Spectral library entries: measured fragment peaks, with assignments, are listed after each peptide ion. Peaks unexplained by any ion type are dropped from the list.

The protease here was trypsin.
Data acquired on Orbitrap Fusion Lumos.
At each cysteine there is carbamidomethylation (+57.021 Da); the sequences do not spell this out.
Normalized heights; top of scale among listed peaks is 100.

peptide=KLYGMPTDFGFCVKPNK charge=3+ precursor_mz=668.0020
101.107 3 a1
104.053 9 imm. M
120.081 100 imm. F
129.102 90 y1-H2O
130.086 7 y1-NH3
133.043 12 imm. C(cam)
136.076 8 imm. Y
147.113 11 y1
171.112 7 internal-PT-CO
177.102 9 internal-FG-CO
181.096 4 internal-PT-H2O
199.107 5 internal-PT
205.097 6 internal-FG
212.103 11 internal-PN
214.191 2 a2
221.092 6 internal-YG
224.176 6 b2-H2O
225.159 3 b2-NH3
228.170 5 internal-VK
232.111 10 internal-CV-CO
242.186 7 b2
260.106 11 internal-CV
261.155 11 y2
296.124 15 internal-PTD-H2O
308.106 9 internal-FC
314.135 29 internal-PTD
334.175 20 internal-LYG
340.197 7 y3-H2O
341.180 9 y3-NH3
352.132 5 internal-YGM
358.207 83 y3
365.128 17 internal-GFC
405.249 9 b3
407.175 5 internal-FCV
446.739 9 y7²⁺
461.201 6 internal-PTDF
462.272 6 b4
464.193 5 internal-GFCV
468.293 6 y4-H2O
469.280 5 y4-NH3
486.303 37 y4
518.227 4 internal-PTDFG
565.316 12 a5
576.285 6 b5-NH3
585.372 22 y5
593.311 65 b5
696.344 6 y12-H2O²⁺
728.381 5 y6-NH3
745.401 53 y6
770.863 3 y13²⁺
773.395 5 b7-H2O
791.412 5 b7
888.431 3 b8-H2O
892.474 19 y7
906.438 65 b8
949.490 63 y8
1035.500 4 b9-H2O
1053.505 7 b9
1092.520 4 b10-H2O
1096.560 33 y9
1110.525 27 b10
1211.582 20 y10
1312.636 13 y11
1409.687 86 y12
1597.740 5 y14
1760.818 9 y15
Confidence: 99%

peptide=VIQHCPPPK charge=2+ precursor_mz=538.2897
101.071 15 imm. Q
110.071 17 imm. H
129.102 12 y1-H2O
185.165 67 a2
244.165 23 y2
341.217 58 b3
368.185 19 b6²⁺
423.702 46 y7-NH3²⁺
438.272 100 y4
598.297 27 y5
735.359 41 b6
846.390 21 y7-NH3
863.425 36 y7
1075.568 97 precursor
Confidence: 99%

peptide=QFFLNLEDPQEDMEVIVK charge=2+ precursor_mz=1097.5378
101.070 5 a1
120.080 72 imm. F
129.102 11 y1-H2O
147.113 16 y1
213.159 6 internal-VI
226.119 15 internal-PQ
228.134 18 internal-LN
229.117 6 internal-EV
246.180 18 y2
248.139 43 a2
258.124 12 b2-H2O
267.149 10 internal-FF-CO
276.134 45 b2
295.144 11 internal-FF
355.160 22 internal-PQE
359.265 11 y3
375.203 27 internal-FLN
405.193 17 b3-H2O
406.174 44 b3-NH3
423.200 76 b3
458.335 19 y4
470.186 48 internal-EDPQ
587.380 10 y5
632.316 11 b5-H2O
633.306 17 b5-NH3
718.418 18 y6
730.272 28 internal-PQEDME
746.389 15 b6-NH3
962.477 8 y8
989.472 10 b8-H2O
990.465 14 b8-NH3
1187.596 100 y10
1302.619 11 y11
1431.675 12 y12
Confidence: 99%

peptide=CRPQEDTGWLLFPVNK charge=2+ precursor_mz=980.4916
120.081 19 imm. F
129.102 26 y1-H2O
130.086 4 y1-NH3
133.042 5 a1
147.113 10 y1
159.091 20 imm. W
169.133 20 internal-PV-CO
197.128 19 internal-PV
198.123 5 internal-PQ-CO
217.133 4 internal-FP-CO
226.118 19 internal-PQ
243.145 10 y2-H2O
244.130 18 y2-NH3
245.128 7 internal-FP
261.155 83 y2
300.112 16 b2-NH3
311.171 24 internal-PVN
317.138 12 b2
343.194 6 y3-NH3
355.159 3 internal-PQE
360.223 8 y3
440.250 10 y4-NH3
457.276 100 y4
470.184 4 internal-PQED
604.340 24 y5
613.275 4 b10-H2O²⁺
671.286 5 b5
678.823 4 b11²⁺
786.320 45 b6
887.365 4 b7
944.386 22 b8
1102.472 26 a9
1113.430 5 b9-NH3
1130.469 36 b9
1215.554 18 a10
1243.547 63 b10
1328.637 46 a11
1356.640 39 b11
1475.704 97 a12
1503.702 40 b12
Confidence: 99%